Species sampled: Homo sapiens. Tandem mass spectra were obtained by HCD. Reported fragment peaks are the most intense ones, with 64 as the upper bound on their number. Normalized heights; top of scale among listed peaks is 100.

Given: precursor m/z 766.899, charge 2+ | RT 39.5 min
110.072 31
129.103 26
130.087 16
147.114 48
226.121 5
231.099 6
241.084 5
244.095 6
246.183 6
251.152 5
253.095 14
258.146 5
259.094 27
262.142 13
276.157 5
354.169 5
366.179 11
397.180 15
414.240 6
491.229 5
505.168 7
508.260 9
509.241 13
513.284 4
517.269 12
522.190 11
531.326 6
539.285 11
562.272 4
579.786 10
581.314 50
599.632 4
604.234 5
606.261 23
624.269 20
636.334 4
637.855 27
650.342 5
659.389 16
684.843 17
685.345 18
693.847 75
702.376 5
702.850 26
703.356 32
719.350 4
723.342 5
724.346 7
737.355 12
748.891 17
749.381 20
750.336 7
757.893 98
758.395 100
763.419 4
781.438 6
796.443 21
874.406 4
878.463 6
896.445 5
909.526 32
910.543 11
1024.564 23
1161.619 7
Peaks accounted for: imm H = 110.072; y1-18 = 129.103; y1-17 = 130.087; y1 = 147.114; a2 = 231.099; b2-18 = 241.084; IH internal = 251.152; HD internal = 253.095; b2 = 259.094; y2 = 262.142; b3-18 = 354.169; IHD internal = 366.179; b4-18 = 491.229; b4 = 509.241; QRID internal = 513.284; y4 = 531.326; b9^2 = 579.786; y9^2 = 581.314; b5-18 = 606.261; b5 = 624.269; b10^2 = 636.334; y10^2 = 637.855; y5 = 659.389; b11-18^2 = 684.843; b11-17^2 = 685.345; b11^2 = 693.847; y11^2 = 702.376; b6-18 = 719.350; b6 = 737.355; precursor-18^2 = 757.893; precursor-17^2 = 758.395; y6 = 796.443; b7 = 874.406; y7 = 909.526; y8 = 1024.564; y9 = 1161.619
Best hit: EEIHDLHQRIDK (0.99)
Modifications: none | Formula: C65H105N21O22 | Intensity explained: 75% | Bonds covered: 11 of 11 | Organism: Homo sapiens | Observed mass: 1531.783 Da | Stretches of unproven order: none